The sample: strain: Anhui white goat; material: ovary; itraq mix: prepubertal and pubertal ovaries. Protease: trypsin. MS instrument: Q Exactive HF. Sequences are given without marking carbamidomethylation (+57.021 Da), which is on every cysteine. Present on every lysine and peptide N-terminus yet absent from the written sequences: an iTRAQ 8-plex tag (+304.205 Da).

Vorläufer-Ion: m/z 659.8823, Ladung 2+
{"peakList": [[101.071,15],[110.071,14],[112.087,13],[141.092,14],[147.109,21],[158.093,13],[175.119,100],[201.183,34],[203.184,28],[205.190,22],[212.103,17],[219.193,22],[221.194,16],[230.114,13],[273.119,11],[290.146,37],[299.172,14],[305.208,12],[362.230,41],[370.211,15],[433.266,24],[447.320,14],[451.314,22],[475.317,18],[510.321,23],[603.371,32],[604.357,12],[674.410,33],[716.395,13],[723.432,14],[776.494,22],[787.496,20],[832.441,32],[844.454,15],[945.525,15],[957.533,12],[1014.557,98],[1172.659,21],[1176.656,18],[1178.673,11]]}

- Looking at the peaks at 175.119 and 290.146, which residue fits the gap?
  The difference is 115.027, which corresponds to aspartate (D), residue mass 115.027.

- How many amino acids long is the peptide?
  Length: 9 residues.

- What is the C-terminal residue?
  Arginine (R)

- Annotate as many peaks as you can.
  y(1)+ +R 175.12
y(2)+ +D 290.15
y(6)+ 716.40
y(7)+ +Q 844.45
y(8)+ +L 957.53
b(1)+ +G 362.23
b(2)+ +L 475.32
b(3)+ +Q 603.37
b(4)+ +A 674.41
b(5)+ +L 787.50
y(1)-NH3+ 158.09
y(2)-NH3+ 273.12
a(2)+ 447.32
immonium Q 101.07
immonium R-NH3 112.09

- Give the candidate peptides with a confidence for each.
  GLQALLEDR - 99%

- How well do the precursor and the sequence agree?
  Theory gives m/z 659.8852; the error is then -4.4 ppm.

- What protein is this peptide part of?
  Coiled-coil and C2 domain-containing protein 1B (CC2D1B, A0A452FS25), residues 162 to 170 (shared; other genes: 1).